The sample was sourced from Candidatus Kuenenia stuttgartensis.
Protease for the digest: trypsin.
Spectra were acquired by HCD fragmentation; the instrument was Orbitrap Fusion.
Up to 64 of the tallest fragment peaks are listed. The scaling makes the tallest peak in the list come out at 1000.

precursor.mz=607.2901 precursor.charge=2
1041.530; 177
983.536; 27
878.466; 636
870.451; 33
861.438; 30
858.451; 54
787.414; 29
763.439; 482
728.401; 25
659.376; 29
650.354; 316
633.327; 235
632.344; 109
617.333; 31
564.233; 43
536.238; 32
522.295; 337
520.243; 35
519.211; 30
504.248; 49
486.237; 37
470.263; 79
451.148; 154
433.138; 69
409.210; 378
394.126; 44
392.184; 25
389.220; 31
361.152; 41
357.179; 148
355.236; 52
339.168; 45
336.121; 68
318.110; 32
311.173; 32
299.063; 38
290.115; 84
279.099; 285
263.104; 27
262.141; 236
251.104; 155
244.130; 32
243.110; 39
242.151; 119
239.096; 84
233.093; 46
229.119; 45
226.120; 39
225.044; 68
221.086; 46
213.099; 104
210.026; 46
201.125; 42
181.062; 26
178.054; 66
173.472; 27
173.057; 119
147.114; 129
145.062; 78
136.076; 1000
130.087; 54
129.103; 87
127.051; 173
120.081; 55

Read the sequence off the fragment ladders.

The precursor at m/z 607.2901, charge 2+, has a neutral mass of 1212.566 Da.

y series, read from the C-terminus, beginning at water plus a proton (19.018):
y1 147.114: +128.096 = K
y2 262.141: +115.027 = D
y3 409.210: +147.069 = F
y4 522.295: +113.085 = L/I
y5 650.354: +128.059 = Q
y6 763.439: +113.085 = L/I
y7 878.466: +115.027 = D
y8 1041.530: +163.064 = Y
Between the last y ion and the whole peptide (MH+): 172.04 = a mass that would fit D + G

b series, N-terminal residue first, counted from a proton (1.007):
b2 173.057: +172.050 = a mass that would fit D + G
b3 336.121: +163.064 = Y
b4 451.148: +115.027 = D
b5 564.233: +113.085 = L/I

What the steps support is [172.050]YDLQLFDK; they leave the rest open. I and L are not distinguished.

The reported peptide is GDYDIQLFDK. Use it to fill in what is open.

172.050 = GD (calculated 172.048)
Calculated mass 1212.566 Da; observed 1212.566 Da.

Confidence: 99%
Peak annotations:
120.081  F immonium
129.103  y1-H2O
130.087  y1-NH3
136.076  Y immonium
145.062  a2
147.114  y1
173.057  b2
201.125  int(DI-CO)
229.119  int(DI)
242.151  int(IQ)
244.130  y2-H2O
251.104  int(DY-CO)
262.141  y2
263.104  int(FD)
279.099  int(DY)
318.110  b3-H2O
336.121  b3
355.236  int(IQL)
357.179  int(DIQ)
389.220  int(QLF)
392.184  y3-NH3
394.126  int(DYD)
409.210  y3
433.138  b4-H2O
451.148  b4
470.263  int(DIQL)
504.248  int(QLFD)
520.243  int(YDIQ)
522.295  y4
536.238  a5
564.233  b5
632.344  y5-H2O
633.327  y5-NH3
650.354  y5
763.439  y6
861.438  y7-NH3
878.466  y7
1041.530  y8